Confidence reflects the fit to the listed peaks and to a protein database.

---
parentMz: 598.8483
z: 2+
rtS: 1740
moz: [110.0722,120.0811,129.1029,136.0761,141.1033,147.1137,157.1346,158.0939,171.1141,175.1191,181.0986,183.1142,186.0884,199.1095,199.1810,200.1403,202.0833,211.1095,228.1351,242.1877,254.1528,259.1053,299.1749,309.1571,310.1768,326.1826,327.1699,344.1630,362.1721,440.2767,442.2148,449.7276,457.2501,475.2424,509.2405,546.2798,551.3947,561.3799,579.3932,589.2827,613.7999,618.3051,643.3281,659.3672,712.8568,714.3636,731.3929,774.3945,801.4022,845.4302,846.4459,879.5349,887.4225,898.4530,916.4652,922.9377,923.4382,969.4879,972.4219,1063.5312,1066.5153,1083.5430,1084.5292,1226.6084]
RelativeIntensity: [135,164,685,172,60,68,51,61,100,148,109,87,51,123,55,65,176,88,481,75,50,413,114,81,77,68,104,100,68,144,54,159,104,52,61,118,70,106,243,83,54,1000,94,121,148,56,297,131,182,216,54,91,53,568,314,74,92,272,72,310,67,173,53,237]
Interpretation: (pyro)-QLLKLPGGTMR
P(correct): 90%
Precursor error: +6.1 ppm
Cleavages seen: 3 of 10
Source protein: Lon protease (lon, A0A8S0WDQ5)
Protein's organism: Acididesulfobacillus acetoxydans
Observed mass: 1195.682 Da
Identified fragments: 158.09 is y1-NH3 | 175.12 is y1 | 551.39 is a5 | 561.38 is b5-H2O | 579.39 is b5 | 618.31 is y6 | 714.36 is y7-NH3 | 731.39 is y7
Apparently also in the isolation window: SNGIPTYFAADIAYHR (3+), giving 202.08 is b2 | 259.11 is b3 | 475.24 is y3 | 546.28 is y4 | 659.37 is y5 | 774.39 is y6 | 845.43 is y7 | 916.47 is y8 | 1063.53 is y9

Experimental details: The sample was obtained from Acididesulfobacillus acetoxydans. Recorded for this sample: strain: DSM 29876; material: cells; medium: anoxic basal medium with glycerol and yeast extract; time: mid-exponential phase; treatment: nitrate as electron acceptor (20 mM nitrate). Protein cleavage by trypsin. For these measurements the instrument was Orbitrap Exploris 480 and fragmentation was done by HCD.